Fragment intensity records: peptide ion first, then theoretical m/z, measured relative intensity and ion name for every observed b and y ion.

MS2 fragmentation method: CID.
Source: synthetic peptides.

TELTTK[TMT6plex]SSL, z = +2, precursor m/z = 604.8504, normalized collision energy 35
(219.134, 50) y2;
(231.098, 170) b2;
(306.166, 160) y3;
(332.216, 10) y4^2+;
(344.182, 120) b3;
(382.739, 20) y5^2+;
(433.263, 40) y6^2+;
(445.229, 180) b4;
(452.271, 300) b6^2+;
(489.805, 890) y7^2+;
(495.787, 310) b7^2+;
(539.303, 1000) b8^2+;
(546.277, 100) b5;
(554.327, 90) y8^2+;
(663.424, 220) y4;
(764.472, 310) y5;
(865.519, 360) y6;
(903.535, 570) b6;
(978.603, 140) y7;
(990.567, 100) b7

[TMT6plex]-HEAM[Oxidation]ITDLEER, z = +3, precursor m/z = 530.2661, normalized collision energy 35
(175.119, 20) y1;
(248.639, 50) b2^2+;
(284.158, 210) b3^2+;
(304.162, 130) y2;
(357.676, 1000) b4^2+;
(367.229, 80) b1;
(381.685, 20) y6^2+;
(414.218, 280) b5^2+;
(433.204, 130) y3;
(438.227, 40) y7^2+;
(464.742, 150) b6^2+;
(496.272, 70) b2;
(511.745, 120) y8^2+;
(522.255, 80) b7^2+;
(546.288, 170) y4;
(547.263, 60) y9^2+;
(567.309, 190) b3;
(578.797, 60) b8^2+;
(611.785, 20) y10^2+;
(643.318, 120) b9^2+;
(661.315, 370) y5;
(707.840, 30) b10^2+;
(714.344, 140) b4;
(762.363, 480) y6;
(827.428, 40) b5;
(875.447, 160) y7;
(1022.482, 30) y8

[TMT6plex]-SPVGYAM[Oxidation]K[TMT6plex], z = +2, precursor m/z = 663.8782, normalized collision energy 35
(317.202, 950) b1;
(376.276, 240) y1;
(414.255, 10) b2;
(457.254, 30) y6^2+;
(505.781, 460) y7^2+;
(513.323, 300) b3;
(523.311, 160) y2;
(570.345, 200) b4;
(594.348, 250) y3;
(733.408, 280) b5;
(757.412, 90) y4;
(804.445, 210) b6;
(814.433, 330) y5;
(913.501, 40) y6;
(951.481, 110) b7;
(1010.554, 1000) y7

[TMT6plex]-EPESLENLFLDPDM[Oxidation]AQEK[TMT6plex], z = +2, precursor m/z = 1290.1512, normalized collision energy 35
(376.276, 20) y1;
(505.318, 20) y2;
(585.308, 50) b3;
(633.377, 20) y3;
(672.340, 30) b4;
(704.414, 20) y4;
(785.424, 50) b5;
(833.421, 10) y12^2+;
(851.449, 110) y5;
(914.467, 110) b6;
(1028.510, 120) b7;
(1062.522, 40) y16^2+;
(1063.529, 730) y7;
(1111.048, 30) y17^2+;
(1141.594, 230) b8;
(1178.556, 110) y8;
(1401.746, 150) b10;
(1438.708, 70) y10;
(1516.773, 1000) b11;
(1551.793, 20) y11;
(1665.836, 40) y12;
(1728.853, 100) b13;
(1794.878, 10) y13

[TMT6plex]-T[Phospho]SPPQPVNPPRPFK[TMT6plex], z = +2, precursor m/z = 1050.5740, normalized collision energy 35
(376.276, 80) y1;
(411.184, 90) b1;
(498.216, 110) b2;
(542.827, 20) y7^2+;
(592.361, 20) y8^2+;
(595.269, 30) b3;
(620.397, 110) y3;
(640.887, 10) y9^2+;
(692.322, 30) b4;
(753.443, 50) y11^2+;
(776.498, 70) y4;
(801.970, 600) y12^2+;
(820.380, 280) b5;
(845.486, 550) y13^2+;
(873.551, 50) y5;
(917.433, 370) b6;
(970.604, 1000) y6;
(1016.502, 220) b7;
(1084.646, 280) y7;
(1130.544, 430) b8;
(1183.715, 10) y8;
(1227.597, 10) b9;
(1280.768, 490) y9;
(1480.751, 30) b11;
(1505.879, 60) y11;
(1602.932, 620) y12;
(1689.964, 200) y13;
(1724.872, 10) b13

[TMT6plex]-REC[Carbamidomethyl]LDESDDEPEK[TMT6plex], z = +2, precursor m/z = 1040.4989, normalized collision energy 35
(376.276, 150) y1;
(386.271, 40) b1;
(505.318, 30) y2;
(515.314, 30) b2;
(602.371, 620) y3;
(617.782, 10) b8^2+;
(675.345, 20) b3;
(731.414, 620) y4;
(788.429, 50) b4;
(846.441, 490) y5;
(847.867, 110) y12^2+;
(852.865, 20) b12^2+;
(903.456, 850) b5;
(961.468, 130) y6;
(1032.498, 20) b6;
(1048.500, 60) y7;
(1119.530, 20) b7;
(1177.542, 480) y8;
(1234.557, 620) b8;
(1292.569, 30) y9;
(1349.584, 1000) b9;
(1405.653, 20) y10;
(1478.627, 340) b10;
(1565.684, 30) y11;
(1575.679, 10) b11;
(1694.726, 30) y12;
(1704.722, 120) b12

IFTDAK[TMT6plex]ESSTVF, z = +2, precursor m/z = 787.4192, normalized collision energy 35
(265.155, 47) y2;
(453.234, 47) y4;
(477.234, 47) b4;
(517.790, 23) b7^2+;
(540.266, 23) y5;
(548.271, 47) b5;
(561.306, 116) b8^2+;
(604.822, 93) b9^2+;
(606.819, 23) y9^2+;
(655.346, 279) b10^2+;
(657.343, 93) y10^2+;
(669.309, 116) y6;
(704.880, 1000) b11^2+;
(730.877, 47) y11^2+;
(905.529, 209) b6;
(1026.567, 93) y7;
(1034.572, 186) b7;
(1097.604, 70) y8;
(1121.604, 186) b8;
(1208.636, 140) b9;
(1212.631, 47) y9;
(1309.684, 93) b10;
(1313.679, 23) y10

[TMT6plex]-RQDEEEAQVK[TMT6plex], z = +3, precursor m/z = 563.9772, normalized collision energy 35
(193.639, 20) b1^2+;
(257.669, 60) b2^2+;
(315.182, 1000) b3^2+;
(337.724, 20) y4^2+;
(376.276, 670) y1;
(379.703, 220) b4^2+;
(386.271, 50) b1;
(402.245, 30) y5^2+;
(444.225, 410) b5^2+;
(475.344, 580) y2;
(508.746, 730) b6^2+;
(514.330, 50) b2;
(531.287, 200) y7^2+;
(544.265, 380) b7^2+;
(603.403, 290) y3;
(608.294, 920) b8^2+;
(629.357, 60) b3;
(652.830, 10) y9^2+;
(657.828, 280) b9^2+;
(674.440, 370) y4;
(758.399, 90) b4;
(803.482, 140) y5;
(887.442, 30) b5;
(932.525, 80) y6;
(1016.485, 60) b6;
(1061.568, 280) y7;
(1087.522, 50) b7;
(1215.580, 30) b8;
(1314.649, 10) b9

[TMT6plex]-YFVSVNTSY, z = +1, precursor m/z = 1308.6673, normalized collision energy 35
(393.234, 160) b1;
(540.302, 640) b2;
(639.370, 920) b3;
(726.402, 890) b4;
(825.471, 750) b5;
(916.441, 40) y8;
(939.514, 1000) b6;
(1040.561, 720) b7;
(1127.593, 630) b8

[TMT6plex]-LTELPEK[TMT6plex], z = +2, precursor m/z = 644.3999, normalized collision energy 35
(343.254, 220) b1;
(376.276, 410) y1;
(444.302, 110) b2;
(505.318, 590) y2;
(573.345, 690) b3;
(602.371, 1000) y3;
(686.429, 620) b4;
(715.455, 380) y4;
(783.481, 470) b5;
(844.498, 140) y5;
(912.524, 330) b6;
(945.545, 430) y6

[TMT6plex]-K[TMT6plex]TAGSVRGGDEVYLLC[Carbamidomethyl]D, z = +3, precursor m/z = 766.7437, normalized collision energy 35
(294.075, 120) y2;
(407.159, 40) y3;
(408.771, 10) b4^2+;
(520.244, 20) y4;
(579.872, 40) b7^2+;
(587.428, 100) b1;
(636.893, 20) b9^2+;
(683.307, 30) y5;
(694.407, 260) b10^2+;
(759.513, 30) b3;
(808.462, 190) b12^2+;
(889.994, 450) b13^2+;
(911.418, 10) y7;
(946.536, 880) b14^2+;
(1003.078, 1000) b15^2+;
(1026.445, 30) y8